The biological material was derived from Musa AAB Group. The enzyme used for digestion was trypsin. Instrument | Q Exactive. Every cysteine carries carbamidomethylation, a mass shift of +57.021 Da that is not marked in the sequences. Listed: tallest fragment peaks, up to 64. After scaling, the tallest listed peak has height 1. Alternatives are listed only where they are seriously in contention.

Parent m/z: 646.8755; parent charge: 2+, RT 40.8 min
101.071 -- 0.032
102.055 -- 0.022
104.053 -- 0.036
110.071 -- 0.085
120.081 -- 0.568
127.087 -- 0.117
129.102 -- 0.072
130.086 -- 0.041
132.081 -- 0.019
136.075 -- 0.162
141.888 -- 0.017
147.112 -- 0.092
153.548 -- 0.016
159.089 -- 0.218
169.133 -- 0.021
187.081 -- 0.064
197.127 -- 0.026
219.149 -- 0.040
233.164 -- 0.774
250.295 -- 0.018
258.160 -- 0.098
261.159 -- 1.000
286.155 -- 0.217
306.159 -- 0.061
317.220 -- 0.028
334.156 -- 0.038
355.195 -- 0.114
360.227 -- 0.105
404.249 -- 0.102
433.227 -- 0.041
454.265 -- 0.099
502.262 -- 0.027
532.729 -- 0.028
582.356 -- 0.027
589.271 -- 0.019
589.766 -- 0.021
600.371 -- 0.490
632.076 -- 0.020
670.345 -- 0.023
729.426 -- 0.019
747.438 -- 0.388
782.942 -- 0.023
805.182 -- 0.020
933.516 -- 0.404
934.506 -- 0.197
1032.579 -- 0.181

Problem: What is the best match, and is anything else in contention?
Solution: LFVWFPVSAVK
Probability: 0.99

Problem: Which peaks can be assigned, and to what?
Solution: {"120.081": "Imm-F", "129.102": "y1-H2O", "130.086": "y1-NH3", "147.112": "y1", "159.089": "Imm-W", "169.133": "int. PV-CO", "197.127": "int. PV", "233.164": "a2", "258.160": "int. VW-CO", "261.159": "b2", "286.155": "int. VW", "306.159": "int. WF-CO", "317.220": "y3", "334.156": "int. WF", "355.195": "int. PVSA", "360.227": "b3", "404.249": "y4", "454.265": "int. PVSAV", "582.356": "y6-H2O", "600.371": "y6", "729.426": "y7-H2O", "747.438": "y7", "933.516": "y8", "1032.579": "y9"}

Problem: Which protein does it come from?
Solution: (wild Malaysian banana) hypothetical protein (GSMUA_123910.1, A0A8D7A6W9, Musa acuminata), residues 99 to 109 (not unique: other genes encoding it, 2).

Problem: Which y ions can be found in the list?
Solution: y1, y3, y4, y6, y7, y8 and y9.